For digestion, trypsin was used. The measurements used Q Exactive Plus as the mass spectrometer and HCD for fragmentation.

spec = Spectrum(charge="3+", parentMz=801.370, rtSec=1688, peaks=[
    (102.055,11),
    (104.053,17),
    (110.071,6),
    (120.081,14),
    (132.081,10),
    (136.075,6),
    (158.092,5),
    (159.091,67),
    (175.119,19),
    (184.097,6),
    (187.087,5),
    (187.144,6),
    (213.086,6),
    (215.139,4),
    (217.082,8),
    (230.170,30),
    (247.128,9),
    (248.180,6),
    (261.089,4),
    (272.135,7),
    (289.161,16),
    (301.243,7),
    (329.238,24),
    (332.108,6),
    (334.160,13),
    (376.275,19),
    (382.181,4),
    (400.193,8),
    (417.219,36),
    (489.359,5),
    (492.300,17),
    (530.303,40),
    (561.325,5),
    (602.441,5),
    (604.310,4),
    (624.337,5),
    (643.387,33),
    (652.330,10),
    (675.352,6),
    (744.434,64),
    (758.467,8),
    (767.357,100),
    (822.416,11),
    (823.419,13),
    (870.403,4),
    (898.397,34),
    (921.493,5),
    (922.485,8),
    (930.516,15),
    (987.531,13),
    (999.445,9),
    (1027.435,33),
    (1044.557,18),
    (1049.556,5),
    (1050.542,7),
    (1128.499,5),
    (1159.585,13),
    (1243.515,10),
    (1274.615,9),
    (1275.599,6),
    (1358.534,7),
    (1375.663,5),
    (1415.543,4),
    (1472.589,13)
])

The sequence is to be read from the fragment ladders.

The 3+ precursor ion, m/z 801.370, has neutral mass 2401.088 Da.

y ladder as read from the C-terminus, with water plus a proton (19.018) as the base:
y1 175.119: +156.101 = R
y2 289.161: +114.042 = N
y3 417.219: +128.058 = Q
y4 530.303: +113.084 = L/I
y5 643.387: +113.084 = L/I
y6 744.434: +101.047 = T
y7 930.516: +186.082 = W
y8 987.531: +57.015 = G
y9 1044.557: +57.026 = G
y10 1159.585: +115.028 = a mass that would fit D
y11 1274.615: +115.030 = D
y12 1375.663: +101.048 = T
Going from the last y ion to the whole peptide (MH+): 1026.43 = an unassigned stretch

b series, read from the N-terminus, beginning at a proton (1.007):
b1 329.238: +328.231 = V with the terminal +229.16
b2 492.300: +163.062 = Y
b3 652.330: +160.030 = C(+57.02)
b4 767.357: +115.027 = D
b5 898.397: +131.040 = M
b6 1027.435: +129.038 = E
b8 1243.515: +216.080 = a gap that fits D + T, or E + S (order open)
b9 1358.534: +115.019 = a mass that would fit D
b 1472.589: +114.055 = a mass that would fit N, or G + G

Reading, N- to C-terminus: (+229.16)-VYC(+57.02)DMETD[gap 115.019]GGWTLLQNR (unresolved stretches are given as masses). Mass does not tell L from I, so L stands for either.

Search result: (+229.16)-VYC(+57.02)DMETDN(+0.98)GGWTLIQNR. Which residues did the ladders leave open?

115.019 = N(+0.98) (calculated 115.027)
Whole peptide: calculated 2401.088 Da, measured 2401.088.

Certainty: confident
Ion assignments:
m/z 175.12: y1
m/z 289.16: y2
m/z 417.22: y3
m/z 530.30: y4
m/z 643.39: y5
m/z 744.43: y6
m/z 930.52: y7
m/z 987.53: y8
m/z 1044.56: y9
m/z 1159.59: y10
m/z 1274.62: y11
m/z 1375.66: y12
m/z 329.24: b1
m/z 492.30: b2
m/z 652.33: b3
m/z 767.36: b4
m/z 898.40: b5
m/z 1027.44: b6
m/z 1243.52: b8
m/z 1358.53: b9
m/z 1472.59: b11
m/z 158.09: y1-NH3
m/z 272.14: y2-NH3
m/z 400.19: y3-NH3
m/z 301.24: a1
m/z 624.34: a3
m/z 870.40: a5
m/z 999.45: a6
m/z 187.14: int TL-CO
m/z 215.14: int TL
m/z 217.08: int TD
m/z 261.09: int ME
m/z 332.11: int TDN(+0.98)
m/z 102.06: imm. E
m/z 104.05: imm. M
m/z 136.08: imm. Y
m/z 159.09: imm. W
m/z 230.17: intact tag